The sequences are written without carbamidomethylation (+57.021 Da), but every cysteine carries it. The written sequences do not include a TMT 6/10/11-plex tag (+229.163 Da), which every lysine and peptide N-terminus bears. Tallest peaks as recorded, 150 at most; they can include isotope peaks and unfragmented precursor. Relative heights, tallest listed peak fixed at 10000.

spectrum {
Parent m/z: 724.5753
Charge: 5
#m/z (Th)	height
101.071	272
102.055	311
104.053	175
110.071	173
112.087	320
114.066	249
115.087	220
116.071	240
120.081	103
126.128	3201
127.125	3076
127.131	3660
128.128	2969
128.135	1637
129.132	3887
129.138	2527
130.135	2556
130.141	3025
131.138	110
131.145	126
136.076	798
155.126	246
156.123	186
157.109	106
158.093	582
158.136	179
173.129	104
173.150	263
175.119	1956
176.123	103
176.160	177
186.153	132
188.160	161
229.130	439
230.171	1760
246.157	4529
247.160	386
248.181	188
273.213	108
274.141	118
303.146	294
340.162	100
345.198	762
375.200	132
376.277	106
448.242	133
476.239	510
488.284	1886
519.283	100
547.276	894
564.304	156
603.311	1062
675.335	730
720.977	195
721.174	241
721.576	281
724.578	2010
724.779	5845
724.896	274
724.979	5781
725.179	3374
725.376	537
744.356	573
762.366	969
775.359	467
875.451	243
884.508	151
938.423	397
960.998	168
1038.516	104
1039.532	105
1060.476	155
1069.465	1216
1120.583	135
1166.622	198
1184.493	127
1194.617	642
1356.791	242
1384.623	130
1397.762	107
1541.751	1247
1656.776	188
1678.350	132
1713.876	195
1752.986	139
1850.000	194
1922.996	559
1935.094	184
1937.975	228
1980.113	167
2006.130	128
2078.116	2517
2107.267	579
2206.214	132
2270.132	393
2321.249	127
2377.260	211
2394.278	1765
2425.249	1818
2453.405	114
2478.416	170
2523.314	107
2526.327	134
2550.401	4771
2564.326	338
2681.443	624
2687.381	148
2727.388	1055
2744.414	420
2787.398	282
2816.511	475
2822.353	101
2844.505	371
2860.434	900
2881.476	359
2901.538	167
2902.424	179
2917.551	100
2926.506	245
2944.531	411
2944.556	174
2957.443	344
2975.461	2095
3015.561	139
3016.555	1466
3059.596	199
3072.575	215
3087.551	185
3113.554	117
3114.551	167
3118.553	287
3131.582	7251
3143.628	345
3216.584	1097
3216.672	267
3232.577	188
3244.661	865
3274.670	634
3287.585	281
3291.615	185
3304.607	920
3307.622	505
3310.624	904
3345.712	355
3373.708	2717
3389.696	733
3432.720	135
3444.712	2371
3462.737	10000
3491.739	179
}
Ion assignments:
  101.071 imm Q
  102.055 imm E
  104.053 imm M
  112.087 imm R-NH3
  126.128 tag reporter
  127.125 tag reporter
  127.131 tag reporter
  128.128 tag reporter
  128.135 tag reporter
  129.132 tag reporter
  129.138 tag reporter
  130.135 tag reporter
  130.141 tag reporter
  131.138 tag reporter
  131.145 tag reporter
  136.076 imm Y
  157.109 y1-H2O
  158.093 y1-NH3
  175.119 y1
  176.123 y1 13C
  229.130 y2-NH3
  230.171 tag ion
  246.157 y2
  247.160 y2 13C
  345.198 b1
  375.200 y3
  448.242 a2
  476.239 b2
  488.284 y4
  519.283 a3
  547.276 b3
  603.311 y5
  675.335 b4
  720.977 precursor-H2O(5+)
  721.174 precursor-NH3(5+)
  724.578 precursor(5+)
  724.779 precursor(5+) 13C
  724.979 precursor(5+) 13C2
  725.179 precursor(5+) 13C3
  744.356 b5-H2O
  762.366 b5
  775.359 y7
  875.451 b6
  884.508 PSKNLD internal
  938.423 y8
  1038.516 b7
  1039.532 b7 13C
  1069.465 y9
  1166.622 a8
  1184.493 y10
  1194.617 b8
  1541.751 y11
  1656.776 y12
  1678.350 b23-H2O(2+)
  1713.876 b24-H2O(2+)
  1850.000 b12
  2078.116 b14
  2425.249 y17
  2550.401 b16
  2564.326 y18-NH3
  2681.443 b17
  2727.388 y19-NH3
  2744.414 y19
  2816.511 a18
  2844.505 b18
  2901.538 b19
  2926.506 y21-H2O
  2944.531 y21
  3016.555 b20
  3072.575 y22
  3131.582 b21
  3143.628 y23
  3216.672 a22
  3244.661 b22
  3274.670 y24
  3345.712 a23
  3373.708 b23
What it could be:
1. DMAQSIYRPSKNLDKDMYGDDLEAR (99%)
Modified residues: only the fixed ones; Elemental formula: C147[13C]12H255N38[15N]3O50S2; Calculated mass: 3617.8427 Da; Explained intensity: 74%; Backbone bonds with an ion: 21 of 24; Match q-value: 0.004; Organism: Homo sapiens; Measured neutral mass: 3617.840 Da; Order not fixed by the main ion series: P9-N12

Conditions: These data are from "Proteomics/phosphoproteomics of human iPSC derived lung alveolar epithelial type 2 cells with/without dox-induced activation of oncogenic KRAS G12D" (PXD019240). The origin of the sample is Homo sapiens. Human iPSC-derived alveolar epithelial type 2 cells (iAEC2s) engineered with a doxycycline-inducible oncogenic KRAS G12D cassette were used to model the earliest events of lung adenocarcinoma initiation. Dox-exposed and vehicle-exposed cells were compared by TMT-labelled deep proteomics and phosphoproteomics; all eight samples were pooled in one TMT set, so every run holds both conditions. Experimental condition: strain: iPSC line with NKX2-1 GFP and SFTPC tdTomato reporters; material: iPSC-derived alveolar epithelial type 2 cells; genotype: doxycycline-inducible KRAS G12D in AAVS1; extract: whole proteome; tmt mix: doxycycline vs vehicle. enzyme=trypsin. Acquisition instrument: Q Exactive HF-X. Peaks come from MaxQuant's processed lists, in which most multiply charged fragments are given as 1+.